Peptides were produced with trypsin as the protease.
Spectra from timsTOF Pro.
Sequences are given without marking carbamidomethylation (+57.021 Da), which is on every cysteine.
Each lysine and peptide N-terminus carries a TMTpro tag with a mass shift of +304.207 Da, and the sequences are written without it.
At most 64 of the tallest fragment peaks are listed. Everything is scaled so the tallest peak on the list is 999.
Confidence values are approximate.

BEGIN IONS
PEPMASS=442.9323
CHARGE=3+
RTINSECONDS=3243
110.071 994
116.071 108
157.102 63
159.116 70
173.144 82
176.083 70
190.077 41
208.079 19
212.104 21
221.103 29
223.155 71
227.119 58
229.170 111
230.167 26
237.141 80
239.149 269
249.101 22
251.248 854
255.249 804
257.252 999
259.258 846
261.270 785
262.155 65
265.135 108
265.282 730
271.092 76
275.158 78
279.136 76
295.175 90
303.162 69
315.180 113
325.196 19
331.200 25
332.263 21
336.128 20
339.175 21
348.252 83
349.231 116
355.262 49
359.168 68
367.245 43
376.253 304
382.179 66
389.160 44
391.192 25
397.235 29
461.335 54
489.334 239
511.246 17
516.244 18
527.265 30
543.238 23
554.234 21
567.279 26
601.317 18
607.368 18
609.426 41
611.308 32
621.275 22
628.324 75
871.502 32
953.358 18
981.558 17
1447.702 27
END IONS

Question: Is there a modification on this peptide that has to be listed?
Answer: No reportable modification.

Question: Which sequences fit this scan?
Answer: ALPITQHSR (good)

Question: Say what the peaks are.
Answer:
y2 +SR 262.155
y4 +QH 527.265
y5 +T 628.324
b1 +A 376.253
b2 +L 489.334
y3-NH3 382.179
a1 348.252
a2 461.335
immonium H 110.071

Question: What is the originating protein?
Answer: Pre-mRNA-splicing factor SYF1 (Xab2, G3HWW6), residues 139 to 147 (shared; other genes: 1).

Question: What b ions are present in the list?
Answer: b1 and b2.